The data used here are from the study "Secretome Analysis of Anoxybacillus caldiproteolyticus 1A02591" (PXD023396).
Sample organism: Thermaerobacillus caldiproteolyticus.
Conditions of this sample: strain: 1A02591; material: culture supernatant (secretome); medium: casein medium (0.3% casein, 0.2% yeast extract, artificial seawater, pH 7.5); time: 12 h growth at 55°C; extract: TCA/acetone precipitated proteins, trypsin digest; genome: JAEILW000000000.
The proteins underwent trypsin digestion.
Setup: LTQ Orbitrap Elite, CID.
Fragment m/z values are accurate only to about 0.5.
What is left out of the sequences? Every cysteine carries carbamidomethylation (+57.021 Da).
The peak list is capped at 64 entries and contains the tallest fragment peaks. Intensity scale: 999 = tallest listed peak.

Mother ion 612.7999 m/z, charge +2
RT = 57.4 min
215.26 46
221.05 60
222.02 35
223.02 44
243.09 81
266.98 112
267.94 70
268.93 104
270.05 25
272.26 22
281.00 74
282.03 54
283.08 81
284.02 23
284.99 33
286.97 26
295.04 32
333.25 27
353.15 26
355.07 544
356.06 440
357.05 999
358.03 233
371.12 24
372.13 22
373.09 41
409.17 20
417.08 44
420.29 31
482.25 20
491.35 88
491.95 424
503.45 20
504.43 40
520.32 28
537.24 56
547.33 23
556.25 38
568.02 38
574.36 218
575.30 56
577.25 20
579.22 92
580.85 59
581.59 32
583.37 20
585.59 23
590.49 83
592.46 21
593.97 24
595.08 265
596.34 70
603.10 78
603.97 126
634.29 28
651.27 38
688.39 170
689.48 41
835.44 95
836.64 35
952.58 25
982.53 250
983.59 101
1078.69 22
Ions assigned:
333.25 → y3
420.29 → y4
574.36 → y6
688.39 → y7
835.44 → y8
982.53 → y9
491.95 → y9++
243.09 → b2
537.24 → b4
651.27 → b5
634.29 → b5-NH3
215.26 → a2
603.97 → p-H2O++
575.30 → y6 isotope
689.48 → y7 isotope
836.64 → y8 isotope
983.59 → y9 isotope
ID: LEFM[Oxidation]NPGSSVK - almost certain, 99%
PTMs: oxidation on M4; Monoisotopic mass: 1223.5856 Da; Explained intensity: 30%; Precursor neutral mass: 1223.585 Da